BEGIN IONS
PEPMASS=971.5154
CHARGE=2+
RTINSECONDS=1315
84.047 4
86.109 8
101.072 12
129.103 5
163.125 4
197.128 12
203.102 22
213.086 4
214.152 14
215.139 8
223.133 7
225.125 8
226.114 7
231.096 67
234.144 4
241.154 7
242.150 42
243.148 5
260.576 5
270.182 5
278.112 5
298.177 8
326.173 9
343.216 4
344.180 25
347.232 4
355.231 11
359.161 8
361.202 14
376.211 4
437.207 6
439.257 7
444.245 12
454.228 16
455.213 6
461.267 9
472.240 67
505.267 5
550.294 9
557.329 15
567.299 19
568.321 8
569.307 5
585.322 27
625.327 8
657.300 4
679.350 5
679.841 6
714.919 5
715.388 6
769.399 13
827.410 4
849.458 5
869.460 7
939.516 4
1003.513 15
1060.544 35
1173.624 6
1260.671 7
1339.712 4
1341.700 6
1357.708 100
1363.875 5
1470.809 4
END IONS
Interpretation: TEIQIPSIGPGPQYNISK
Confidence: near certain
Formula: C87H140N22O28; Matched intensity: 78%; Backbone bonds with an ion: 12 of 17; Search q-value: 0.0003; Protein match: Outer dense fiber protein 3B-like (LOC113219360, A0A7M7MVW1); Neutral mass: 1941.016 Da; Residues whose order the peaks leave open: T1-E2, P10-G11, P12-Y14, S17-K18
Annotated peaks:
y13 1357.708
b2 231.096
b4 472.240
internal IQ 242.150
y10 1060.544
b5 585.322
b3 344.180
a2 203.102
b5-H2O 567.299
b4-H2O 454.228
a5 557.329
y9 1003.513
internal IQ-CO 214.152
b7 769.399
y4-NH3 444.245
imm. Q 101.072
internal IQI 355.231
b3-H2O 326.173
y4 461.267
internal IPS 298.177
y12 1260.671
internal PQ 226.114
b4-NH3 455.213
y13²⁺ iso1 679.841
y11 1173.624
y13²⁺ 679.350
internal YN 278.112
y1-H2O 129.103
y7 849.458
y3 347.232
b9 939.516
y14 1470.809
b2-H2O 213.086
y2 234.144
imm. E-H2O 84.047
internal PGPQYN 657.300
y13-H2O 1339.712

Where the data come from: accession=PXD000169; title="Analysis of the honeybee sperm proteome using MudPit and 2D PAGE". The biological material was derived from Apis mellifera. The sample: material: sperm; time: adult male, 2-3 weeks after emergence; method: MudPIT, strong cation exchange then C18, Agilent QTOF. The digestion used trypsin.